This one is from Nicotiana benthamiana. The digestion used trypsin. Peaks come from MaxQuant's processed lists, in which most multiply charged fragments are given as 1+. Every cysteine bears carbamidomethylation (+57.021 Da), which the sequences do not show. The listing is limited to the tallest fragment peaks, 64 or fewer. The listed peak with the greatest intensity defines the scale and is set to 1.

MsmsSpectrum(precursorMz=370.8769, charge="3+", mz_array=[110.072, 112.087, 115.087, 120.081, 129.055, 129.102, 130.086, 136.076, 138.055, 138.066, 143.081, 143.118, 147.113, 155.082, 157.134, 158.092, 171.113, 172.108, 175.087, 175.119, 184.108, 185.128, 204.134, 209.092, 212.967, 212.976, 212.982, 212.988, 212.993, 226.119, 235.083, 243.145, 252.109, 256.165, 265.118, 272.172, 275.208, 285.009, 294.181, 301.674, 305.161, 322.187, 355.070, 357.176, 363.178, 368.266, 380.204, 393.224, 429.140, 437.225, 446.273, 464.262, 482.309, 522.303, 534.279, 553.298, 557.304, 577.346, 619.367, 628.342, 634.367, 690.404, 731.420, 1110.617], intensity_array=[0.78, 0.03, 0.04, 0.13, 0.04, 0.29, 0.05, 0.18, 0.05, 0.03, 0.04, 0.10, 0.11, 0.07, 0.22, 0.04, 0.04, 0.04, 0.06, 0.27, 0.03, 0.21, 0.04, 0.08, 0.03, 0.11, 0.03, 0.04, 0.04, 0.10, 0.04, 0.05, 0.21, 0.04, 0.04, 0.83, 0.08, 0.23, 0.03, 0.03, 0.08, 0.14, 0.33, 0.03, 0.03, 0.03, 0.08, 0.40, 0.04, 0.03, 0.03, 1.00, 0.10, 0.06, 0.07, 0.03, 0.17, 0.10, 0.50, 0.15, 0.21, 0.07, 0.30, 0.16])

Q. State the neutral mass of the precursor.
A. 1109.609 Da, from (m/z − 1.00728) × 3.

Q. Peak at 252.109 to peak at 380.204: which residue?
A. Observed difference: 128.095. Matching residue: lysine (K). Residue mass: 128.095.

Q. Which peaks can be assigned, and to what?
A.
y(1): 175.119
y(2): 322.187
y(3): 393.224
y(4): 464.262
y(5): 577.346
y(6): 634.367
y(7): 731.420
b(2): 252.109
b(3): 380.204
b(5): 534.279
y(1)-NH3: 158.092
y(2)-NH3: 305.161
b(2)-NH3: 235.083
b(3)-NH3: 363.178
parent: 1110.617
internal AA-CO: 115.087
internal AA: 143.081
internal GI-CO: 143.118
internal PG: 155.082
internal IA-CO: 157.134
internal GI: 171.113
internal IA: 185.128
internal NK: 243.145
internal IAA: 256.165
internal PGIAAF: 557.304
imm(H): 110.072
imm(R-NH3): 112.087
imm(F): 120.081

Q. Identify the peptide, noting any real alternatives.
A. HNKPGIAAFR - almost certain, 99%

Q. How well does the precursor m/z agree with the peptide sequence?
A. The calculated m/z is 370.8771, so the error is -0.5 ppm.

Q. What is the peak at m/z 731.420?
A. m/z 731.420 is identified as y(7), representing the last 7 residues (PGIAAFR), charge 1+.